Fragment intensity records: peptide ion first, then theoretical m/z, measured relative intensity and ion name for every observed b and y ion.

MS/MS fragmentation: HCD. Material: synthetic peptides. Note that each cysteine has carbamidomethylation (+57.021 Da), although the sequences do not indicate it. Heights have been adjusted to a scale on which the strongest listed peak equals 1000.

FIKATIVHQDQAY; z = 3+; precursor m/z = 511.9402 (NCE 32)
(1153.64 10) b10
(910.55 40) b8
(773.49 30) b7
(676.87 60) b12²⁺
(674.42 20) b6
(641.35 200) b11²⁺
(577.32 230) b10²⁺
(561.34 40) b5
(519.81 60) b9²⁺
(460.29 70) b4
(389.25 20) b3
(261.16 90) b2
(253.12 110) y2
(182.08 1000) y1

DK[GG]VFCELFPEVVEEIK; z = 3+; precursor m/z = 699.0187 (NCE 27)
(1202.67 10) y10
(1153.53 180) b8
(1089.58 130) y9
(1006.47 380) b7
(942.51 1000) y8
(893.38 270) b6
(845.46 100) y7
(764.34 40) b5
(716.42 120) y6
(617.35 80) y5
(604.31 50) b4
(577.27 20) b8²⁺
(545.29 170) y9²⁺
(518.28 50) y4
(503.74 60) b7²⁺
(471.76 1000) y8²⁺
(457.24 70) b3
(447.19 50) b6²⁺
(389.24 20) y3
(382.67 10) b5²⁺
(358.17 30) b2
(260.20 50) y2
(147.11 20) y1

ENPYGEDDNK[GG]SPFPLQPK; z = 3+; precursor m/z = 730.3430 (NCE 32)
(1685.81 30) y14
(1384.72 20) y11
(1269.69 40) y10
(1155.65 50) y9
(1034.37 20) b9
(973.47 200) y16²⁺
(924.94 50) y15²⁺
(913.51 490) y8
(843.41 40) y14²⁺
(826.48 1000) y7
(729.43 180) y6
(582.36 980) y5
(561.23 30) b5
(485.31 40) y4
(413.74 90) y7²⁺
(372.22 100) y3
(341.15 30) b3
(291.68 40) y5²⁺
(244.17 590) y2
(244.09 320) b2
(147.11 50) y1

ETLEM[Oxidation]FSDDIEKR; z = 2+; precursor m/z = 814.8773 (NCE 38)
(1285.57 70) y10
(1156.53 130) y9
(1009.49 930) y8
(862.43 1000) y7
(775.39 360) y6
(699.83 20) y11²⁺
(660.37 640) y5
(620.26 10) b5
(578.77 60) y9²⁺
(545.34 720) y4
(505.25 40) y8²⁺
(473.22 70) b4
(432.26 200) y3
(431.72 50) y7²⁺
(388.20 30) y6²⁺
(344.18 120) b3
(303.21 840) y2
(231.10 320) b2
(175.12 710) y1

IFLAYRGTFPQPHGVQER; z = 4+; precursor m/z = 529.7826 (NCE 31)
(1047.53 10) y9
(950.48 20) y8
(928.48 10) y16²⁺
(871.94 50) y15²⁺
(836.42 20) y14²⁺
(822.42 370) y7
(725.37 110) y6
(676.84 20) y12²⁺
(668.35 620) y17³⁺
(648.33 20) y11²⁺
(619.32 1000) y16³⁺
(588.31 230) y5
(581.63 210) y15³⁺
(557.95 40) y14³⁺
(531.29 30) y4
(529.28 60) b14³⁺
(524.27 110) y9²⁺
(432.22 20) y3
(411.71 260) y7²⁺
(363.19 50) y6²⁺
(261.16 200) b2
(175.12 70) y1

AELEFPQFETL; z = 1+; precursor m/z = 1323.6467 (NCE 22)
(1192.55 160) b10
(1123.57 30) y9
(1091.50 240) b9
(1010.48 40) y8
(962.46 200) b8
(881.44 220) y7
(815.39 100) b7
(734.37 1000) y6
(687.33 20) b6
(590.28 50) b5
(443.21 10) b4

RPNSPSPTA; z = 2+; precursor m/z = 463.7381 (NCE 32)
(837.42 40) b8
(639.32 1000) b6
(552.29 20) b5
(455.24 140) b4
(419.21 20) b8²⁺
(368.69 30) b7²⁺
(368.20 20) b3
(320.16 30) b6²⁺
(288.16 230) y3
(254.16 30) b2
(191.10 60) y2